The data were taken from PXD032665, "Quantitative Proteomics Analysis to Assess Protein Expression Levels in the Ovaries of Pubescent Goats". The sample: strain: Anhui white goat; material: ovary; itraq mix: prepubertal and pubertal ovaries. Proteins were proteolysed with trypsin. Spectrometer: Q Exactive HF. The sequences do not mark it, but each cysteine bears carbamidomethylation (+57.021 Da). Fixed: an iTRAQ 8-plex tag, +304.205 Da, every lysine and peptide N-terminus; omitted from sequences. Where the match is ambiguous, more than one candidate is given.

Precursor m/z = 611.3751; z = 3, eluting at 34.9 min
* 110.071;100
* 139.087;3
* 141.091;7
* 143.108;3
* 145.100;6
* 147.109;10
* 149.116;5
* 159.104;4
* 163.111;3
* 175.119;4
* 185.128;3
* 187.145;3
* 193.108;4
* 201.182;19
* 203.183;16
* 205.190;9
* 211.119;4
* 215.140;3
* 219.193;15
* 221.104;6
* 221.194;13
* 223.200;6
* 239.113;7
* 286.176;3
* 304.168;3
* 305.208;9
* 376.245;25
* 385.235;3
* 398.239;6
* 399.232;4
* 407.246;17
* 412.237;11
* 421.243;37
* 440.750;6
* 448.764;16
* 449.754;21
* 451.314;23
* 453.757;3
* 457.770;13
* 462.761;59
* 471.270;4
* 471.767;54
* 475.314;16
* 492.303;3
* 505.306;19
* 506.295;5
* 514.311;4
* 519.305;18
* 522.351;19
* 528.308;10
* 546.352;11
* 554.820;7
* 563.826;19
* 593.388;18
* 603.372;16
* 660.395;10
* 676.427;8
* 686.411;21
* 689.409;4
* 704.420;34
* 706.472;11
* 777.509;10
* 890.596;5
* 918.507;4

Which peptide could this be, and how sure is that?
AVAGTHTLALAAK - firm

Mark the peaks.
- immonium H, 110.071
- LA internal, 185.128
- TH-CO internal, 211.119
- TH-H2O internal, 221.104
- TH internal, 239.113
- TLA internal, 286.176
- b1, 376.245
- b6-H2O^2+, 412.237
- b6^2+, 421.243
- y1, 451.314
- b7-H2O^2+, 462.761
- b7^2+, 471.767
- b2, 475.314
- b8-H2O^2+, 519.305
- y2, 522.351
- b8^2+, 528.308
- b3, 546.352
- b9-H2O^2+, 554.820
- b9^2+, 563.826
- y3, 593.388
- b4, 603.372
- a5, 676.427
- b5-H2O, 686.411
- b5, 704.420
- y4, 706.472
- y5, 777.509
- y6, 890.596